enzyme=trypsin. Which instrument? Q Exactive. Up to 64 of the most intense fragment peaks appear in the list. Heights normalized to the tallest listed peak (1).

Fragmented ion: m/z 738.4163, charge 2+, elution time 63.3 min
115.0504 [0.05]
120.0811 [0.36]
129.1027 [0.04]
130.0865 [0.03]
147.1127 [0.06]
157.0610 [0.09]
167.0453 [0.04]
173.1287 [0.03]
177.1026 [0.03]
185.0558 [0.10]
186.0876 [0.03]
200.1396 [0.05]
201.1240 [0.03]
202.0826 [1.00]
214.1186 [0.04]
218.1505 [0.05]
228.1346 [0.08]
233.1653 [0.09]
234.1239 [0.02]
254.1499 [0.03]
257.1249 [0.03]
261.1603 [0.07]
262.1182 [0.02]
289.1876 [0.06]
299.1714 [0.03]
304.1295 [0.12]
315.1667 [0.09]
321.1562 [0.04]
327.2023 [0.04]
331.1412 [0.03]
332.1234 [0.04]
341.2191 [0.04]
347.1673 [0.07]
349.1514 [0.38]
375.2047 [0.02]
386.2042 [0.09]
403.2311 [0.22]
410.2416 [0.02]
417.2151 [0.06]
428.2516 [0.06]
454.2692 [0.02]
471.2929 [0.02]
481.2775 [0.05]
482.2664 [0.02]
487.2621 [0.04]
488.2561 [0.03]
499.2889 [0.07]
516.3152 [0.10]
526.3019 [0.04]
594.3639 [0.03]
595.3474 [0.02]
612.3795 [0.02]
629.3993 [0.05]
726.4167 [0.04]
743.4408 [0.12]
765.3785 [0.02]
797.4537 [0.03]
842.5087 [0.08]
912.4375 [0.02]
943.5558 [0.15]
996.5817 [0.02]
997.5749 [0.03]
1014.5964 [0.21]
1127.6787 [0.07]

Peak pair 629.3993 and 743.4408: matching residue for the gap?
The gap is 114.0415, which matches asparagine (N), residue mass 114.0429.

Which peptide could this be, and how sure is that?
1) SNFLATVNLINAAK (very high, 99%)

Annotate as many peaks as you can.
202.0826 [b(2)], 349.1514 [b(3)], 120.0811 [immonium F], 403.2311 [y(4)], 1014.5964 [y(10)], 943.5558 [y(9)], 743.4408 [y(7)], 185.0558 [b(2)-17], 516.3152 [y(5)], 233.1653 [internal-FL-28], 315.1667 [internal-TVN], 386.2042 [y(4)-17], 842.5087 [y(8)], 228.1346 [internal-NL], 1127.6787 [y(11)], 499.2889 [y(5)-17], 261.1603 [internal-FL], 428.2516 [internal-TVNL], 289.1876 [y(3)], 147.1127 [y(1)], 218.1505 [y(2)], 629.3993 [y(6)], 200.1396 [y(2)-18], 129.1027 [y(1)-18], 327.2023 [internal-VNL], 341.2191 [internal-NLI], 332.1234 [b(3)-17], 321.1562 [a(3)], 214.1186 [internal-VN], 726.4167 [y(7)-17], 299.1714 [internal-INA], 997.5749 [y(10)-17], 186.0876 [internal-NA], 130.0865 [y(1)-17], 201.1240 [y(2)-17], 331.1412 [b(3)-18], 257.1249 [internal-NAA], 996.5817 [y(10)-18], 262.1182 [internal-NF], 234.1239 [internal-NF-28], 375.2047 [internal-NFL]